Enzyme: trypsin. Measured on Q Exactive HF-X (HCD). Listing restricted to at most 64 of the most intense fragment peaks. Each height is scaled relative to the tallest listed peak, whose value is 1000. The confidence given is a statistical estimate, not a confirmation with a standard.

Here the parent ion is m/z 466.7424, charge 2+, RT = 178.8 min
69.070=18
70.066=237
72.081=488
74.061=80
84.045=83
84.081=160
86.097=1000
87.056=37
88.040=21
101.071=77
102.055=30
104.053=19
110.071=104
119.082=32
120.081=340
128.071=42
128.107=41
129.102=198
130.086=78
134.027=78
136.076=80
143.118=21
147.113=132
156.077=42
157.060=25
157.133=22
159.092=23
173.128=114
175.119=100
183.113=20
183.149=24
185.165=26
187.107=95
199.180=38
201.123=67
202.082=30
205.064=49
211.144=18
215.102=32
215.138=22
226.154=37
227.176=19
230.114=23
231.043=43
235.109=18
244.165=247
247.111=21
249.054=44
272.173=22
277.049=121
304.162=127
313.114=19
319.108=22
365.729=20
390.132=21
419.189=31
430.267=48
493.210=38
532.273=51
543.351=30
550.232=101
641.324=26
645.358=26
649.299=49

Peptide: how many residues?
Residue count: 8.

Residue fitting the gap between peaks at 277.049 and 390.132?
Spacing 113.083 -> leucine or isoleucine (L/I), residue mass 113.084.

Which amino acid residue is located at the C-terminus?
Residue: lysine (K).

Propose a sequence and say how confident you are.
C[Carboxymethyl]DLISVPK (confidence 0.99)

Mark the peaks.
70.066,P immonium
72.081,V immonium
84.081,K-NH3 immonium
86.097,L/I immonium
88.040,D immonium
129.102,y1-H2O
130.086,y1-NH3
134.027,a1
147.113,y1
173.128,int. IS-CO
183.113,int. IS-H2O
187.107,int. SV
199.180,int. LI-CO
201.123,int. IS
226.154,y2-H2O
227.176,int. LI
244.165,y2
249.054,a2
277.049,b2
390.132,b3
430.267,y4
543.351,y5

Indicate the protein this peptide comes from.
Coronin (CORO1C, F6VNZ9, Callithrix jacchus), residues 473 to 480.